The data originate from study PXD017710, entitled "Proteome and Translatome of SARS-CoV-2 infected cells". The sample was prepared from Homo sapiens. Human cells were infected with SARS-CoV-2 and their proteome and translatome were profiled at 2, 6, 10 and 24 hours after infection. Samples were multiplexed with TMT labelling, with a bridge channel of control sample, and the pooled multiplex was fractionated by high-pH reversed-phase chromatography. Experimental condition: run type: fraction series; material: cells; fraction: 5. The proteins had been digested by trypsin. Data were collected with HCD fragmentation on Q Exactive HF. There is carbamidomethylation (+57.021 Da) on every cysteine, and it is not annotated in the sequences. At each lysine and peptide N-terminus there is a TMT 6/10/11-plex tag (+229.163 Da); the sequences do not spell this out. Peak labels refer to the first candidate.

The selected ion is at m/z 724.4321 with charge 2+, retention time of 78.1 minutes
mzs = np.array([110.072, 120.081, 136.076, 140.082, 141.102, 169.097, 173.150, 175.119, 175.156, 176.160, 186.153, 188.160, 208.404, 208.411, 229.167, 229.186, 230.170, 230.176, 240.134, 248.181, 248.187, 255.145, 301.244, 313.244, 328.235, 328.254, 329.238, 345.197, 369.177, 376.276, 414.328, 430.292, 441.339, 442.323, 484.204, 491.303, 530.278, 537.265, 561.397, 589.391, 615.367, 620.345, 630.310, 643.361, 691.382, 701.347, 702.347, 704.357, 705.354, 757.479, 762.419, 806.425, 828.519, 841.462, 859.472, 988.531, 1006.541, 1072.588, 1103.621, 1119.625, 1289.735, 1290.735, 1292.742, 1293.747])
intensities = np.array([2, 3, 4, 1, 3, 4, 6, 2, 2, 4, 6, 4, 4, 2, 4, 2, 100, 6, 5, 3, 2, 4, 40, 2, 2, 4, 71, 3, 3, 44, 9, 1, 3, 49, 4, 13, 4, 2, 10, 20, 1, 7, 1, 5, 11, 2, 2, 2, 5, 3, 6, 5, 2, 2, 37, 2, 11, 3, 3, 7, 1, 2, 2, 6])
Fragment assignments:
376.276  y1
491.303  y2
620.345  y3
691.382  y4
762.419  y5
859.472  y6
1006.541  y7
1119.625  y8
329.238  b1
442.323  b2
589.391  b3
757.479  b5
828.519  b6
1072.588  b8
841.462  y6-H2O
988.531  y7-H2O
301.244  a1
414.328  a2
561.397  a3
141.102  int. PA-CO
169.097  int. PA
240.134  int. PAA
369.177  int. PAAE
484.204  int. PAAED
120.081  imm. F
230.170  tag ion
Proposed sequence: VIFPAAEDK
Reliability: 0.99
Lower-ranked matches: none
Elemental formula: C62[13C]8H112N12[15N]2O18
Theoretical neutral mass: 1446.8488 Da
Intensity explained: 80%
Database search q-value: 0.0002
Protein match: Vigilin (HDLBP, Q00341)
Species: Homo sapiens
Measured neutral mass: 1446.850 Da
Residues the ladder does not order: none